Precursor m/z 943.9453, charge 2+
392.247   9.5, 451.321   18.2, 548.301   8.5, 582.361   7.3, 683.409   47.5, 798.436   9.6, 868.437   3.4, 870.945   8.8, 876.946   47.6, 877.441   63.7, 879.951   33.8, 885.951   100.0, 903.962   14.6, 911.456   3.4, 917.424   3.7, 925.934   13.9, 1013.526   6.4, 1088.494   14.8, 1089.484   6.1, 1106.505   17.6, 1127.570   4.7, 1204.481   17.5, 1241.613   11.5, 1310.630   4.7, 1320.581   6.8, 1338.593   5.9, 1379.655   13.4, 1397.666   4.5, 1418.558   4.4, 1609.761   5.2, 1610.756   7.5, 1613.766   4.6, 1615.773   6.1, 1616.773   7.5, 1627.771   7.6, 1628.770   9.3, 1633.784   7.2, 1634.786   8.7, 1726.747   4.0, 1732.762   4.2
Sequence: [TMTpro]-SSS[Phospho]NNSQDTMK[TMTpro]
Certainty: 0.85
Could also be: [TMTpro]-SS[Phospho]SNNSQDTMK[TMTpro], probability 0.15
Same sequence; the site is what is uncertain.
Molecular formula: C60[13C]14H126N17[15N]4O31PS | Error: +1.2 ppm | Bonds covered: 8 of 10 | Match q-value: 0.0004 | Protein match: ENTH domain-containing protein (PF3D7_1459600, Q8IKN5) | Position in protein: 130-140 | Protein's organism: Plasmodium falciparum | Precursor neutral mass: 1885.876 Da
Ions assigned (best match): y3 at 683.409 | y1 at 451.321 | b8-H3PO4 at 1106.505 | b8 at 1204.481 | y8 at 1241.613 | y4 at 798.436 | b1 at 392.247 | b3-H3PO4 at 548.301 | y2 at 582.361 | y6 at 1013.526 | b10-H3PO4 at 1338.593 | y9-H3PO4 at 1310.630 | y7 at 1127.570 | y10-H3PO4 at 1397.666 | b10-H2O at 1418.558

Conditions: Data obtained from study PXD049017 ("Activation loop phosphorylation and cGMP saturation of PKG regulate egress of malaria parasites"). The specimen is from Plasmodium falciparum 3D7. Experimental condition: strain: 3D7; material: schizonts; treatment: compound 2 for 2 h then washout for 15 min; extract: phosphopeptides (SMOAC TiO2 and Fe-NTA), high pH reversed-phase fraction; tmt mix: PKG-GFP control, pkg T695A and pkg T695E lines (rapamycin treated), 3 biological x 2 technical replicates; fraction: 4. Enzyme: trypsin. Fragmentation by CID; spectra measured on Orbitrap Eclipse.